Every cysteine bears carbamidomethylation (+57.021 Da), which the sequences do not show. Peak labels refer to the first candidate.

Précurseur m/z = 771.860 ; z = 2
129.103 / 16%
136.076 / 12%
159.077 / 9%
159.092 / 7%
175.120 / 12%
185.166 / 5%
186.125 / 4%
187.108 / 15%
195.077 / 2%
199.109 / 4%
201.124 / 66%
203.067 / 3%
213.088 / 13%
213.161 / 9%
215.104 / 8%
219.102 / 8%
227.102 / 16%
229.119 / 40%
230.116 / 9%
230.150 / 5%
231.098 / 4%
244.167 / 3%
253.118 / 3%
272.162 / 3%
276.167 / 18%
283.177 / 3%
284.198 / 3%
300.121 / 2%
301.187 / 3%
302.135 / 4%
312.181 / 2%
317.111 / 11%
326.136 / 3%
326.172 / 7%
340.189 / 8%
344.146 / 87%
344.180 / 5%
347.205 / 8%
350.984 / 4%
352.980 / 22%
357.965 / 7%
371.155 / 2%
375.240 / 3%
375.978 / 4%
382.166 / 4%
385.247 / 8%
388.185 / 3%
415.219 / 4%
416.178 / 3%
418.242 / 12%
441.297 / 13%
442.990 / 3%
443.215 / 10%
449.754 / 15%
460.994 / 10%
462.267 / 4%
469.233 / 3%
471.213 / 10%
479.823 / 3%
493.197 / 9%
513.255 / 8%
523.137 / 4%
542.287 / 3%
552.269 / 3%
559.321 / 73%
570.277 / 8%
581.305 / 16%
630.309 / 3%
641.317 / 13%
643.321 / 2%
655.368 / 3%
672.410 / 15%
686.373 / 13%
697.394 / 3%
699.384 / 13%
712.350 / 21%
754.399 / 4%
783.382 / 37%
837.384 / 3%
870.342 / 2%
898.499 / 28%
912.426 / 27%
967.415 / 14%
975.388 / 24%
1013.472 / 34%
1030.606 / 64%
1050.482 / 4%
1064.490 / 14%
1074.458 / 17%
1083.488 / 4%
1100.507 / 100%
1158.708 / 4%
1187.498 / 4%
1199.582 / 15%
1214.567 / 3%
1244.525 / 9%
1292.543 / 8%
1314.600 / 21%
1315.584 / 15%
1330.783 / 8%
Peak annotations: 175.120 = y1 +R, 276.167 = y2 +T, 347.205 = y3 +A, 418.242 = y4 +A, 581.305 = y5 +Y, 712.350 = y6 +M, 783.382 = y7 +A, 912.426 = y8 +E, 1013.472 = y9 +T, 1100.507 = y10 +S, 1199.582 = y11 +V, 1314.600 = y12 +D, 229.119 = b2 +DI, 344.146 = b3 +D, 443.215 = b4 +V, 1083.488 = y10-NH3, 326.136 = b3-H2O, 201.124 = a2, 415.219 = a4, 187.108 = VS internal, 213.088 = TE-H2O internal, 215.104 = DV internal, 231.098 = TE internal, 302.135 = DVS internal, 136.076 = imm Y
Possible sequences:
- DIDVSTEAMYAATR, probability 99%
Chemical formula: C64H103N17O25S; Calculated mass: 1541.7032 Da; Cleavages seen: 12 of 13; Observed mass: 1541.705 Da; Residues the ladder does not order: D1-I2

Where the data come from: Organism(s): Homo sapiens. Fragmentation by HCD.